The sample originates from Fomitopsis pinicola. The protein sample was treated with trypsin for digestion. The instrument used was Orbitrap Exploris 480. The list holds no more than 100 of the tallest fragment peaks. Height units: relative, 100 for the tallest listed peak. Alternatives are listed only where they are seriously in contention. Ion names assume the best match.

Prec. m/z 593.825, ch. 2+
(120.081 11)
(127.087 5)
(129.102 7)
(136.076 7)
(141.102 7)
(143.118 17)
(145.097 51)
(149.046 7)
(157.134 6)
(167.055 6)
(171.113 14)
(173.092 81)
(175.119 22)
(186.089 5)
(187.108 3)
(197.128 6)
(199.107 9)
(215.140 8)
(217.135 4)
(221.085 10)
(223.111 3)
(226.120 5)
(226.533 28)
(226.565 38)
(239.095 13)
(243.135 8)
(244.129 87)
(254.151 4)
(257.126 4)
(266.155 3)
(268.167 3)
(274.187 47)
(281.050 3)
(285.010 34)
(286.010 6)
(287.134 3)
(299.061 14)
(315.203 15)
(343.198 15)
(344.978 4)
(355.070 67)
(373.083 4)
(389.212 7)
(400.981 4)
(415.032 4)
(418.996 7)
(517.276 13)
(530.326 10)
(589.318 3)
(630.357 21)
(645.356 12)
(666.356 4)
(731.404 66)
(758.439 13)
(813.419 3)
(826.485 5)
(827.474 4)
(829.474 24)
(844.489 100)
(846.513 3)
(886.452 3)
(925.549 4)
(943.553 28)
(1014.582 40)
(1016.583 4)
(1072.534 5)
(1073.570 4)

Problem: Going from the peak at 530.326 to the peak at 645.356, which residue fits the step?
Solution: The separation is 115.030, consistent with aspartate (D) at residue mass 115.027.

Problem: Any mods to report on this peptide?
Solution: None to report.

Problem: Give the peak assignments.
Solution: 175.119 y1; 530.326 y4; 645.356 y5; 758.439 y6; 829.474 y7; 173.092 b2; 287.134 y2-NH3; 145.097 a2

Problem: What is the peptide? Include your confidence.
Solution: ATGQAIDLLER [0.99]
Further peaks fit a co-eluting peptide: TAAVLTLQDVR/2 at m/z 593.84, with 244.129 b3; 274.187 y2; 343.198 b4; 389.212 y3; 517.276 y4; 630.357 y5; 731.404 y6; 844.489 y7; 943.553 y8